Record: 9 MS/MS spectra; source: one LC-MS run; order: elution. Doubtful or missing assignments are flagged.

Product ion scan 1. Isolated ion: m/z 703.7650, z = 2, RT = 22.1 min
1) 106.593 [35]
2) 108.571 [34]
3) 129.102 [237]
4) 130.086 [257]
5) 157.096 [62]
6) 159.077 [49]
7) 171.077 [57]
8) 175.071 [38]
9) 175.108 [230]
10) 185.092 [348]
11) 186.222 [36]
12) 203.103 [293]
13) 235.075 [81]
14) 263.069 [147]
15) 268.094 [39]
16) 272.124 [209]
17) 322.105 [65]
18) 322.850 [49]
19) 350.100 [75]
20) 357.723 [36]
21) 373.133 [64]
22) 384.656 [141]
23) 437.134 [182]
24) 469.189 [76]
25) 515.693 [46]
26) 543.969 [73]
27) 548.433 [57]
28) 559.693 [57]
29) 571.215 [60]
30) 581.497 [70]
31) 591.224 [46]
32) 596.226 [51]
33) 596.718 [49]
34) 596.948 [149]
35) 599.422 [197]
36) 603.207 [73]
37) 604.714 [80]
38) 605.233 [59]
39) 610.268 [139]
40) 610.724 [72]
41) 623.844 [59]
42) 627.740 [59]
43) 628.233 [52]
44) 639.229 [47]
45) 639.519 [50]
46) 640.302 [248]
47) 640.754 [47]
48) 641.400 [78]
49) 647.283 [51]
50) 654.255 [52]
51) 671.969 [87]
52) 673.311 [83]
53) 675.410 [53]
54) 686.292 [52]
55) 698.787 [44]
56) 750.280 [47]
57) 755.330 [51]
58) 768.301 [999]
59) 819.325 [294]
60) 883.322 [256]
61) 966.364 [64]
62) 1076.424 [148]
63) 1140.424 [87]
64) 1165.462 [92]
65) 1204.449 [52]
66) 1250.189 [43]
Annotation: 469.19: y3 +M[Dioxidation]MR; 768.30: y6 +PSD; 384.66: y6++; 883.32: y7 +D; 515.69: y8++ +M[Oxidation]; 1204.45: y10 +SS; 203.10: b2 +TT; 639.23: b6; 750.28: y6-H2O; 966.36: y8-CH4SO; 1140.42: y10-CH4SO; 185.09: b2-H2O; 272.12: b3-H2O; 175.11: a2; 322.11: internal SSM[Oxidation]; 350.10: internal SM[Oxidation]D; 437.13: internal SSM[Oxidation]D
Peptide call: TTSSM[Oxidation]DPSDM[Dioxidation]MR
Posterior probability: 20%
Close rivals: TTSSM[Oxidation]DPSDMM[Dioxidation]R (prob. 20%)

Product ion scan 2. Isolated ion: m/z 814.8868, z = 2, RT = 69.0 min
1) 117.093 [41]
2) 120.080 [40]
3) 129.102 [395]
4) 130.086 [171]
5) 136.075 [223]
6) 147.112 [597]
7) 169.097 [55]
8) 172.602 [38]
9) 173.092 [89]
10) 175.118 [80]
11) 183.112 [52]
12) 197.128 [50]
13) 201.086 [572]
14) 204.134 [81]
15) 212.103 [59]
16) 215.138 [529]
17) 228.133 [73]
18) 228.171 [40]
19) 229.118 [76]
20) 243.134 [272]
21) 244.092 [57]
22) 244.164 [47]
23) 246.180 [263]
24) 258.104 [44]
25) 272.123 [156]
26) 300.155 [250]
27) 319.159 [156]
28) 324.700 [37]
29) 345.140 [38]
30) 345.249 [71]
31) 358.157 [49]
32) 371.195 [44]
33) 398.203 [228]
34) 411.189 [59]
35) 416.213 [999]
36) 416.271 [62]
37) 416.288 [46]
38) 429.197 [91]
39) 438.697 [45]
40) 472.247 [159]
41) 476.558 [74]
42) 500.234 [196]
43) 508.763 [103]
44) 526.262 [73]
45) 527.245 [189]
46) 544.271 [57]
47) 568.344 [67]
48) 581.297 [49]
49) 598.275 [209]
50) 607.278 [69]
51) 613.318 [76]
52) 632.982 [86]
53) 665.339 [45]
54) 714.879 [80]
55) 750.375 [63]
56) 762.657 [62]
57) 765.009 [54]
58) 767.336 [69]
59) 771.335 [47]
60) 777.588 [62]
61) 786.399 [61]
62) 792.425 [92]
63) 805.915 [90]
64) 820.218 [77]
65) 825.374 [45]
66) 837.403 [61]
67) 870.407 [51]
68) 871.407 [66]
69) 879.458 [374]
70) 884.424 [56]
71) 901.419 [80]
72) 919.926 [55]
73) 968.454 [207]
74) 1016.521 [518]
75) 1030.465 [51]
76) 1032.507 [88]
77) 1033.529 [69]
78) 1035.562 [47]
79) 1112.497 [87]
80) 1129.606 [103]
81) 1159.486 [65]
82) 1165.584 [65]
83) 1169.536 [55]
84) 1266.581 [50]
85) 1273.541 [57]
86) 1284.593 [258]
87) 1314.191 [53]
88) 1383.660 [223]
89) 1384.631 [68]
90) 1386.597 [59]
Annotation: 147.11: y1 +K; 204.13: y2 +G; 319.16: y3 +N[Deamidated]; 416.21: y4 +P; 544.27: y5 +Q; 786.40: y7 +EI; 901.42: y8 +D; 1030.47: y9 +E; 1273.54: y11 +NE; 243.13: b2 +EI; 129.10: y1-H2O; 130.09: y1-NH3; 398.20: y4-H2O; 527.25: y5-NH3; 581.30: b5-H2O; 215.14: a2; 358.16: internal DEI; 371.20: internal EIQ
Peptide call: EILNEEDEIQPN[Deamidated]GK
Posterior probability: 98%
Mods: deamidation on N12 | Theoretical neutral mass: 1627.7577 Da | Mass error: +0.8 ppm

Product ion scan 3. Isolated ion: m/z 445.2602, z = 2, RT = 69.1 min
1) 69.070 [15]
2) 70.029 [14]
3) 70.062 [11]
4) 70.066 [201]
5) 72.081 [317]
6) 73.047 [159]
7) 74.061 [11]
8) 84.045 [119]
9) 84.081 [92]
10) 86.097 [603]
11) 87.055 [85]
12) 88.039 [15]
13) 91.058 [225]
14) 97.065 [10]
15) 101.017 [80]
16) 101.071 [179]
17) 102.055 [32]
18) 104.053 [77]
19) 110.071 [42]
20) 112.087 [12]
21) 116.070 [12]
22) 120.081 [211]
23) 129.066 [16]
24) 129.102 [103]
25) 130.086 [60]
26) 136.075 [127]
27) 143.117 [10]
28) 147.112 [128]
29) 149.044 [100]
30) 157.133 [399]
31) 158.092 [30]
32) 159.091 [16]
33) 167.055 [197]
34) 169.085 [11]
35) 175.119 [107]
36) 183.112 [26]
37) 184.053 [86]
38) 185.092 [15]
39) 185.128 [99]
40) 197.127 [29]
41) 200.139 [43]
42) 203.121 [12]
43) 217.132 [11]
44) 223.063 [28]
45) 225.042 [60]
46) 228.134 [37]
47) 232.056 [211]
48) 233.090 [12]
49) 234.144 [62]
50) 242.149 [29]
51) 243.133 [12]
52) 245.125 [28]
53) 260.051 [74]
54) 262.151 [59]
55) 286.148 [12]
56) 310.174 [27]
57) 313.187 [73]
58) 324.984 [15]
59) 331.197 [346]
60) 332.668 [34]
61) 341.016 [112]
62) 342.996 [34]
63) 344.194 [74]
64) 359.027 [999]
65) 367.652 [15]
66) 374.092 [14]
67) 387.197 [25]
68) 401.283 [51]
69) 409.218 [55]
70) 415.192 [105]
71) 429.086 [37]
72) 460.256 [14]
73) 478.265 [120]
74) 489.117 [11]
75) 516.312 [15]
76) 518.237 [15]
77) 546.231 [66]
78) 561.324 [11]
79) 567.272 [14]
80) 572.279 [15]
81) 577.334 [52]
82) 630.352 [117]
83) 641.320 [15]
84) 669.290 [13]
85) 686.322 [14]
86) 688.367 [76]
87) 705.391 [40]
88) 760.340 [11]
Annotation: 147.11: y1 +K; 234.14: y2 +S; 331.20: y3 +P; 478.27: y4 +F; 577.33: y5 +V; 705.39: y6 +Q; 185.13: b2 +AL; 313.19: b3 +Q; 129.10: y1-H2O; 130.09: y1-NH3; 460.26: y4-H2O; 688.37: y6-NH3; 344.19: y6-H2O++; 157.13: a2; 70.07: Imm-P; 72.08: Imm-V; 84.05: Imm-Q-NH3; 84.08: Imm-K-NH3; 86.10: Imm-L/I; 101.07: Imm-Q; 120.08: Imm-F
Peptide call: ALQVFPSK
Posterior probability: 99%
Mods: none | Theoretical neutral mass: 888.5069 Da | Mass error: -1.2 ppm

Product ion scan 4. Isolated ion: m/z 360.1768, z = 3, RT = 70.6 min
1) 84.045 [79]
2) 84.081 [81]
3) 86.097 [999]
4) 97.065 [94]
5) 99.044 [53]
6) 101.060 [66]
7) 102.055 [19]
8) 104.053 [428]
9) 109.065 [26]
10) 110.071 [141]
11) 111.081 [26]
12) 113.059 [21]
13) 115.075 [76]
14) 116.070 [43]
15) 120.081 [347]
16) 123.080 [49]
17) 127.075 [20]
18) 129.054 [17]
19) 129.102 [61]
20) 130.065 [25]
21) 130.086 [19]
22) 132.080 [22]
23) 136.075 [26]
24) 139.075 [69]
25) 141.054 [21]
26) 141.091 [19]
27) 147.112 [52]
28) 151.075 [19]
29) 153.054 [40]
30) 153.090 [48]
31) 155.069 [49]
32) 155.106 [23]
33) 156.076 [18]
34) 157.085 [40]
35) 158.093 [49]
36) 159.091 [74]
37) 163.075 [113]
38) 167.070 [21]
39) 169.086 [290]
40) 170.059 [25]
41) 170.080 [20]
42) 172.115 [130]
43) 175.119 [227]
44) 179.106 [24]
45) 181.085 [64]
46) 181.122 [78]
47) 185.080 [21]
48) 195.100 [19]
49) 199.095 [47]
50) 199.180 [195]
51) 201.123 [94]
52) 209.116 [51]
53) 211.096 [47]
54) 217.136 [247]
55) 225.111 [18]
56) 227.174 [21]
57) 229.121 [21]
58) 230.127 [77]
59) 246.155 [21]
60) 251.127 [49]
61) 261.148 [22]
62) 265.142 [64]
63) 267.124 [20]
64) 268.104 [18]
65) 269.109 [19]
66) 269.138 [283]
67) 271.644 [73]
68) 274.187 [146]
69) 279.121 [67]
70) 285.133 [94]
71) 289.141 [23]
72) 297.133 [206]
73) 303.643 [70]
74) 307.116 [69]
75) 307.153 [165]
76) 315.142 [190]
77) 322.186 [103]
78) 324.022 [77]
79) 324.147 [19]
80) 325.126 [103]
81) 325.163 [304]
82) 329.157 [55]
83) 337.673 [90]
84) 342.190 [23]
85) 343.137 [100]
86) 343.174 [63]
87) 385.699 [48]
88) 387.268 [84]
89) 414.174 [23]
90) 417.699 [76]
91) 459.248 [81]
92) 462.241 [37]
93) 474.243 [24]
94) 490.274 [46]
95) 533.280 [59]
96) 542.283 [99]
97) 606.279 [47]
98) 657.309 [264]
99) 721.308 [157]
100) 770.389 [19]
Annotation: 175.12: y1 +R; 322.19: y2 +F; 459.25: y3 +H; 230.13: y3++; 606.28: y4 +M[Oxidation]; 303.64: y4++; 721.31: y5 +D; 417.70: y6++ +I; 474.24: y7++ +L; 158.09: y1-NH3; 542.28: y4-CH4SO; 271.64: y4-CH4SO++; 657.31: y5-CH4SO; 770.39: y6-CH4SO; 385.70: y6-CH4SO++; 217.14: a2; 86.10: Imm-L/I; 104.05: Imm-M; 110.07: Imm-H; 120.08: Imm-F
Peptide call: MLIDM[Oxidation]HFR
Posterior probability: 95%
Mods: oxidation on M5 | Theoretical neutral mass: 1077.5100 Da | Mass error: -1.3 ppm

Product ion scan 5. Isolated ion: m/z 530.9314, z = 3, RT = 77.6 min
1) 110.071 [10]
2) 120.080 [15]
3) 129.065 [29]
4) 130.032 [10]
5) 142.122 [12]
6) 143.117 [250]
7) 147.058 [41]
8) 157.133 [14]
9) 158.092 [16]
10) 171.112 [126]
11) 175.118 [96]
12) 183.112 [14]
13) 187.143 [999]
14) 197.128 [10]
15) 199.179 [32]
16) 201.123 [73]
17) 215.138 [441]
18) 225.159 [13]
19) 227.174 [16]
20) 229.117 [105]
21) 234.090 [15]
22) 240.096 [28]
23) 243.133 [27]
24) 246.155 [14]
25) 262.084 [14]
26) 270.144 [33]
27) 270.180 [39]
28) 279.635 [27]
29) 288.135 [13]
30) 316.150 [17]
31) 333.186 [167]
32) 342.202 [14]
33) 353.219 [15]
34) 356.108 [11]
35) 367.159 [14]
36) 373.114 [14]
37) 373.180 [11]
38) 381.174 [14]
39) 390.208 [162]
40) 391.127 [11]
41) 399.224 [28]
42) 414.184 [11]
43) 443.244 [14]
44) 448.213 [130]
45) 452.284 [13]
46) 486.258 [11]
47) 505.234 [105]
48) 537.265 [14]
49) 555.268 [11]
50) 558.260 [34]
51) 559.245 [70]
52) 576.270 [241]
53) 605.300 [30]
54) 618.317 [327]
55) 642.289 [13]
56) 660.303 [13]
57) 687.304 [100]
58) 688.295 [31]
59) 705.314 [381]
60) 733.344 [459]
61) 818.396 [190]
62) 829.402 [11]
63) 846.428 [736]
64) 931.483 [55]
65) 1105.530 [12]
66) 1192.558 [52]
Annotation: 175.12: y1 +R; 246.16: y2 +A; 333.19: y3 +S; 448.21: y4 +D; 576.27: y5 +Q; 705.31: y6 +E; 818.40: y7 +L; 931.48: y8 +L; 1105.53: y9 +C[Propionamide]; 1192.56: y10 +S; 171.11: b2 +AV; 270.18: b3 +V; 399.22: b4 +E; 486.26: b5 +S; 660.30: b6 +C[Propionamide]; 158.09: y1-NH3; 558.26: y5-H2O; 559.25: y5-NH3; 279.64: y5-H2O++; 687.30: y6-H2O; 688.30: y6-NH3; 642.29: b6-H2O; 143.12: a2; 316.15: internal VES; 373.11: internal ESC[Propionamide]-H2O; 391.13: internal ESC[Propionamide]
Peptide call: AVVESC[Propionamide]LLEQDSAR
Posterior probability: 90%
Mods: propionamide on C6 | Theoretical neutral mass: 1589.7719 Da | Mass error: +0.3 ppm

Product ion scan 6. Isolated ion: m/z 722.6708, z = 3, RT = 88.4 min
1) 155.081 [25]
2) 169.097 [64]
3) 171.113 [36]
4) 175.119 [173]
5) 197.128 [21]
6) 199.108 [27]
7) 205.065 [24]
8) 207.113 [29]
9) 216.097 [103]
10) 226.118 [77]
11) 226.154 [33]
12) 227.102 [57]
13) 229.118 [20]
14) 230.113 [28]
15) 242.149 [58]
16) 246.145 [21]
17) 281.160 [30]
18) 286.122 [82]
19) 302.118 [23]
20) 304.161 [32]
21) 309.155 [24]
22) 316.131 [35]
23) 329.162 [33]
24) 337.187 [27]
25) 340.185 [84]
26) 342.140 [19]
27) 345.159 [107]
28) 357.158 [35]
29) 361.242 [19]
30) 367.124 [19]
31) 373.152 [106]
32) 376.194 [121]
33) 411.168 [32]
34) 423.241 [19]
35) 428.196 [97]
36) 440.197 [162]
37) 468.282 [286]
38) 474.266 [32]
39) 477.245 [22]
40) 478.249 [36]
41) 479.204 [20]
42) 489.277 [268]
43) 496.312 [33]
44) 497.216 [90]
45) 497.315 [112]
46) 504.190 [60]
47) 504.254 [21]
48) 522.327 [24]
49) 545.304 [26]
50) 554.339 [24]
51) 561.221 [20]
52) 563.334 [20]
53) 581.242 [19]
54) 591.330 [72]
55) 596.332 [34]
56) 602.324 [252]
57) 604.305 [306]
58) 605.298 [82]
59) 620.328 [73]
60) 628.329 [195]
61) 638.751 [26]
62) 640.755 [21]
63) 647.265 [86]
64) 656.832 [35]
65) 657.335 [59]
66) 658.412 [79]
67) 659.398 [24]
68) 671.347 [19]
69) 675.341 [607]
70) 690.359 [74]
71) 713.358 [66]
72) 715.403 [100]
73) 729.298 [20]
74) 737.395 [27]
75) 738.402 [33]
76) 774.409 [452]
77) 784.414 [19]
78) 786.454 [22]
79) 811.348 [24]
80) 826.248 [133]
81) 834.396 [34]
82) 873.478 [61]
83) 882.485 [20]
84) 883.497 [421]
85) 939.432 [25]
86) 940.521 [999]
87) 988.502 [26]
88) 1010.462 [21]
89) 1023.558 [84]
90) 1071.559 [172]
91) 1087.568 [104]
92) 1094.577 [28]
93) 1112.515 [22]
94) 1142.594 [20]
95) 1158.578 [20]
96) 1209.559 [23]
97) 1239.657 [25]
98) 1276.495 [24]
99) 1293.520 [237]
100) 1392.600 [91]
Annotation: 175.12: y1 +R; 376.19: y3 +SN; 489.28: y4 +I; 604.31: y5 +D; 675.34: y6 +A; 774.41: y7 +V; 873.48: y8 +V; 988.50: y9 +D; 226.15: b2 +KP; 468.28: b4 +EL; 834.40: b8; 1293.52: b12; 647.27: b12++; 1392.60: b13 +V; 657.34: y6-H2O; 337.19: b3-H2O; 169.10: b3-H2O++; 581.24: b11-NH3++; 1276.50: b12-NH3; 638.75: b12-NH3++; 340.19: internal PEL; 367.12: internal PDGD[Dehydrated]
Peptide call: KPELPDGD[Dehydrated]NDDDVVADISNR
Posterior probability: 35%
Close rivals: KPELPDGDND[Dehydrated]DDVVADISNR (prob. 15%); KPELPDGDNDD[Dehydrated]DVVADISNR (prob. 15%); KPELPD[Dehydrated]GDNDDDVVADISNR (prob. 15%)

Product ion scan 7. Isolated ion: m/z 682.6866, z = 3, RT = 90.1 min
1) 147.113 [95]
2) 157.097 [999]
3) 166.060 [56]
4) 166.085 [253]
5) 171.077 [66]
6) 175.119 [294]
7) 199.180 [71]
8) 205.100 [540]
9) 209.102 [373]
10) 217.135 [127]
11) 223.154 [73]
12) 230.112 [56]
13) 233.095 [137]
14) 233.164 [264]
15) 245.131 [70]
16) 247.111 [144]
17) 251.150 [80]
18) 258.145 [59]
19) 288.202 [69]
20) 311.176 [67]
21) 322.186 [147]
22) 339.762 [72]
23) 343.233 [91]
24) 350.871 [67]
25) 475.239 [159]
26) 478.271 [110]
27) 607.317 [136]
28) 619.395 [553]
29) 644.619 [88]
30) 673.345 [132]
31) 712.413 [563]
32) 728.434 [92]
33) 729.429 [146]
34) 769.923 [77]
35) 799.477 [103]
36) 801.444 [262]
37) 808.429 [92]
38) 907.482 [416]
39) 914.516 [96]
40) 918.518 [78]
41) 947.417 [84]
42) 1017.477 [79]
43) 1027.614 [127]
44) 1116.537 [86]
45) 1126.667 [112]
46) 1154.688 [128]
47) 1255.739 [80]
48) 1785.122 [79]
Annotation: 147.11: y1 +K; 343.23: y3 +PV; 673.35: y6 +N[Deamidated]SQ; 801.44: y7 +K; 914.52: y8 +I; 1027.61: y9 +L; 1126.67: y10 +V; 1255.74: y11 +E; 712.41: y13++ +PA; 769.92: y14++ +D; 907.48: y17++ +STS; 233.10: b2 +TM; 205.10: a2
Peptide call: TMSTSDPAEVLIKN[Deamidated]SQPVK
Posterior probability: 80%
Close rivals: TMSTSDPAEVLIKNSQ[Deamidated]PVK (prob. 15%)

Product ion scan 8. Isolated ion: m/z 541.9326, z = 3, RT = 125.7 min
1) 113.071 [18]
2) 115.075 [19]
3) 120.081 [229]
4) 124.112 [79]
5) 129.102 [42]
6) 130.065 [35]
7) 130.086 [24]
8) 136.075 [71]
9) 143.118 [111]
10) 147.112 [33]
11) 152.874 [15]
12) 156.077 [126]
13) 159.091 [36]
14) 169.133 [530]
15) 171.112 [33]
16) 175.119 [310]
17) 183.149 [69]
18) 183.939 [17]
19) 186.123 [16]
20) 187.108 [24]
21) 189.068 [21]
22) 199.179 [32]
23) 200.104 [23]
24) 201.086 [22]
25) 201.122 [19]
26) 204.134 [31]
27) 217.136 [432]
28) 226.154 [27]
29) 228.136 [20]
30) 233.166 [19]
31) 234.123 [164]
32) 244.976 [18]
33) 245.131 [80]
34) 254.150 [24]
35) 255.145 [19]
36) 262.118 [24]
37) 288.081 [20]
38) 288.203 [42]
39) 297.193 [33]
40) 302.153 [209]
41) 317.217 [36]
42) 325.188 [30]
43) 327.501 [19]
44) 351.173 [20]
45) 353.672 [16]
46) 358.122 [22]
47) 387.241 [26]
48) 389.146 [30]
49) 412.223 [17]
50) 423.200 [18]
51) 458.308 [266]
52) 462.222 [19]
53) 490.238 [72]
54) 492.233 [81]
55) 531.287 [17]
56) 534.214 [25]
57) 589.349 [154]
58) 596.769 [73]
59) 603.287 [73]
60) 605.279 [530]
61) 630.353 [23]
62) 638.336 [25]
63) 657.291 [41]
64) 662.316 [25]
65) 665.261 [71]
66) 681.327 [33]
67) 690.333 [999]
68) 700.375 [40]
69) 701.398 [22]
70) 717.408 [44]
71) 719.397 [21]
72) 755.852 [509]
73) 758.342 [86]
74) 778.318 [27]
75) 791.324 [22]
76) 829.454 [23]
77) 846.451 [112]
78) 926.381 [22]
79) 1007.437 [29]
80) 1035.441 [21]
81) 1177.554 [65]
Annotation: 175.12: y1 +R; 288.20: y2 +L; 458.31: y4 +GL; 589.35: y5 +M; 717.41: y6 +Q; 846.45: y7 +E; 492.23: y8++ +D[Cation:Na]; 605.28: y10++ +PE; 690.33: y12++ +GI; 755.85: y13++ +M; 245.13: b2 +IM; 302.15: b3 +G; 1035.44: b9; 700.38: y6-NH3; 596.77: y10-NH3++; 681.33: y12-H2O++; 217.14: a2; 143.12: internal GI-CO; 171.11: internal GI; 189.07: internal MG; 389.15: internal EQM
Peptide call: IMGIPEDEQMGLLR with a sodium ion in place of a proton (+21.982 Da); the site is not settled
Posterior probability: 90%

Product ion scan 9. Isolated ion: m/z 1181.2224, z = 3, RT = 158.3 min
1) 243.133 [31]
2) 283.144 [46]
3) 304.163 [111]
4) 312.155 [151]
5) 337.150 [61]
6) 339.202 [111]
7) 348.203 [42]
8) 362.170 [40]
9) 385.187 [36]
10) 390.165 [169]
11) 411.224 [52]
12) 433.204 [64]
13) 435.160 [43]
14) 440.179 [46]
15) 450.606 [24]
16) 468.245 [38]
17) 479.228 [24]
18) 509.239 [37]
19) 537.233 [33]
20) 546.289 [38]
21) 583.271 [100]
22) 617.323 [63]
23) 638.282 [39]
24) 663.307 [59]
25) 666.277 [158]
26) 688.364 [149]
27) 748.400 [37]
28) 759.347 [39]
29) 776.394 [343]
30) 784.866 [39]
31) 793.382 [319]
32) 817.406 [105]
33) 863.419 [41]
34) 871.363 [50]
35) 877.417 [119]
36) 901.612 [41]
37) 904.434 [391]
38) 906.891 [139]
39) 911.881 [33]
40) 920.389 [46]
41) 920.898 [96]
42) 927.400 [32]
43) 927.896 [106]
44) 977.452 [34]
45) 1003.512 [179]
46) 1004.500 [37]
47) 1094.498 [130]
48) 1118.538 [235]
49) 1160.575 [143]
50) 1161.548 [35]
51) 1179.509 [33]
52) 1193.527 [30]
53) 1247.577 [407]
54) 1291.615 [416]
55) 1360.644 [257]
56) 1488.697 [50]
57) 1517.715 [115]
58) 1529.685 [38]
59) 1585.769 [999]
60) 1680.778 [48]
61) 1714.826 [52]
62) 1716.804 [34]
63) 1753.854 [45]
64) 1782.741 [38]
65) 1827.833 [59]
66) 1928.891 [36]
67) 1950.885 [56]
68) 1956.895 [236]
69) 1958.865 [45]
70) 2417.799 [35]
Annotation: 304.16: y2 +ER; 433.20: y3 +E; 546.29: y4 +L; 617.32: y5 +A; 688.36: y6 +A; 817.41: y7 +E; 904.43: y8 +S; 1003.51: y9 +V; 1118.54: y10 +D; 1247.58: y11 +E; 1360.64: y12 +I; 1488.70: y13 +Q; 1585.77: y14 +P; 793.38: y14++; 1714.83: y15 +E; 663.31: b6; 776.39: b7 +I; 1160.58: b10 +PC[Propionamide]L; 1291.62: b11 +M; 1517.72: b13 +PE; 759.35: b13++; 1680.78: b14 +Y; 1827.83: b15 +F; 1956.90: b16 +E; 784.87: y14-NH3++; 748.40: a7; 1928.89: a16; 243.13: internal IE; 339.20: internal PQI; 348.20: internal PHI; 390.17: internal PEY; 411.22: internal IAEP; 440.18: internal EYF; 468.25: internal EPQI; 537.23: internal PEYF; 583.27: internal PQIED; 666.28: internal PEYFE
Peptide call: DIAEPHIPC[Propionamide]LMPEYFEPQIEDVSEAALEER
Posterior probability: 70%

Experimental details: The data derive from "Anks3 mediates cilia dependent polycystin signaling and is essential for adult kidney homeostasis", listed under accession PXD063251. Sample species: Mus musculus. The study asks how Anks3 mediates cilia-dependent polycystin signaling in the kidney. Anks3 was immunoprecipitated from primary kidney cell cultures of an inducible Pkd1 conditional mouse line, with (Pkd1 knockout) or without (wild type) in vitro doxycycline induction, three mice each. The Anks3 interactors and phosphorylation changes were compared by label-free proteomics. Proteins were digested with trypsin. The mass spectrometer used for acquisition was Q Exactive Plus.